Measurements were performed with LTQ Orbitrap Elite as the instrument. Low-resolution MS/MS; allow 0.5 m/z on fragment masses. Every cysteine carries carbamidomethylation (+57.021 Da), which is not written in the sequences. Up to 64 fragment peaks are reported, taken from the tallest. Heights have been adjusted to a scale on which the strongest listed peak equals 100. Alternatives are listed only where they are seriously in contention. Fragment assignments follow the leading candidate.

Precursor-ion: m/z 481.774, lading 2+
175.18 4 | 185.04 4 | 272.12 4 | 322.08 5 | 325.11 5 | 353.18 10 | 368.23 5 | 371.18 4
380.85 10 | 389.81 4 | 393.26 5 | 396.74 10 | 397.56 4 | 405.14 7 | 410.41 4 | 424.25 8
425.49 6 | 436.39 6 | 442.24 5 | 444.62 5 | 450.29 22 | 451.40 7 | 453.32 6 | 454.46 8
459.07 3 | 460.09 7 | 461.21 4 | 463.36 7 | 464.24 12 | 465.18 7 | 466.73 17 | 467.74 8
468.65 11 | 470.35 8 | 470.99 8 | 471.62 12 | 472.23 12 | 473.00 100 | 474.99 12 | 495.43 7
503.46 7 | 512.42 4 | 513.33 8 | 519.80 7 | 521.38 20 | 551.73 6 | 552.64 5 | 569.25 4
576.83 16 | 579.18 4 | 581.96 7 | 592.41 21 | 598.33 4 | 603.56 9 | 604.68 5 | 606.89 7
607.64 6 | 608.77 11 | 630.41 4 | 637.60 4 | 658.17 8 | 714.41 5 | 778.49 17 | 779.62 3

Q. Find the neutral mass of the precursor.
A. With 1.00728 as the proton mass, (m/z − 1.00728) × 2 = 961.533 Da.

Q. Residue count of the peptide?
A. The peptide is 8 residues long.

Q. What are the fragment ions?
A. y1 (175.18) | b2 (185.04) | b3 (272.12) | precursor-H2O^2+ (473.00) | y6 (778.49) | y6 isotope (779.62)

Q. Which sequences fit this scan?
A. (+42.01)-AASFKLQR
Posterior probability: 85%

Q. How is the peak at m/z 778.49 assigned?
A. m/z: 778.49 | Ion: y6 | Description: the last 6 residues (SFKLQR), charge 1+